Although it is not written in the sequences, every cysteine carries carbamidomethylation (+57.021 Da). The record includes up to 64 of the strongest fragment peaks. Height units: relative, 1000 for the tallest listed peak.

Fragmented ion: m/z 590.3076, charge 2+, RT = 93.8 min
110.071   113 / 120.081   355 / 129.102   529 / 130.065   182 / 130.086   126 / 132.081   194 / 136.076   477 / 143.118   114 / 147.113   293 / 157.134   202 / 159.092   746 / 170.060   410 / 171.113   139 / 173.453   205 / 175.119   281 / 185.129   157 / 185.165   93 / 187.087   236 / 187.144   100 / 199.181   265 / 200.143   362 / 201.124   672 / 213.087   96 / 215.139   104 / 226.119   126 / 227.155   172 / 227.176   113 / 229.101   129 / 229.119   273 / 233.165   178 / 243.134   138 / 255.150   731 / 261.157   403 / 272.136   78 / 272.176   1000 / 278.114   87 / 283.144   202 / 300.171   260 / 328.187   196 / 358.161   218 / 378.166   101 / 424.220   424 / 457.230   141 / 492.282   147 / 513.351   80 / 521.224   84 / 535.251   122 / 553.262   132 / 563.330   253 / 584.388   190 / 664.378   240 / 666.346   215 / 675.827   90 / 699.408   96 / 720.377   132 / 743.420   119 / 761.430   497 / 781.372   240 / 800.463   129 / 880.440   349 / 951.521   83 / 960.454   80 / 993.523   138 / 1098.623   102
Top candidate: WLVDLEYNK
Reliability: secure
Other candidates: none close
Modifications: none
Precursor error: +2.9 ppm
Share of listed intensity explained: 41%
Cleavages seen: 8 of 8
Species: Fusobacterium nucleatum
Observed mass: 1178.601 Da
Marked peaks:
m/z 129.10: y1-H2O
m/z 130.09: y1-NH3
m/z 136.08: imm Y
m/z 147.11: y1
m/z 159.09: imm W
m/z 261.16: y2
m/z 272.18: a2
m/z 300.17: b2
m/z 328.19: int(LVD)
m/z 358.16: int(DLE)
m/z 424.22: y3
m/z 457.23: int(VDLE)
m/z 521.22: int(DLEY)
m/z 535.25: y4-H2O
m/z 553.26: y4
m/z 666.35: y5
m/z 781.37: y6
m/z 880.44: y7
m/z 993.52: y8

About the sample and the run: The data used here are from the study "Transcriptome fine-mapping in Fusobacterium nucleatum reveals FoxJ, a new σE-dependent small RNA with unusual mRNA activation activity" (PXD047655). Sample from Fusobacterium nucleatum subsp. nucleatum ATCC 23726. Sample details: strain: ATCC 23726; material: cells; genome: NZ_CP028109.1. Protease: trypsin. The mass spectrometer used was Orbitrap Fusion, with HCD as the fragmentation method.